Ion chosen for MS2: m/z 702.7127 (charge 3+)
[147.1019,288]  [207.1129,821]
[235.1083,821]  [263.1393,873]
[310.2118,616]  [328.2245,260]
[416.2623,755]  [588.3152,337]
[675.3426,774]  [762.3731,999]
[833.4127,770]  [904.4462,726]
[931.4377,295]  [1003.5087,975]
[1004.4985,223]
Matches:
* SFIASVAALSGVVAASSGDAGLR, 90%
Modifications: none; Chemical formula: C91H152N26O31; Calculated mass: 2105.1117 Da; Mass error: +2.2 ppm; Explained intensity: 73%; Bonds covered: 8 of 22; Organism: Brucella abortus; Neutral mass: 2105.116 Da
Fragment matches: y8 762.3731 | y11 1003.5087 | a2 207.1129 | b2 235.1083 | y7 675.3426 | y9 833.4127 | y4 416.2623 | y10 904.4462 | y6 588.3152

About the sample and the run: organism=Brucella abortus. Experimental condition: strain: 104-M; material: cells. Proteins were subjected to digestion with trypsin. Tandem mass spectra were obtained on Q Exactive.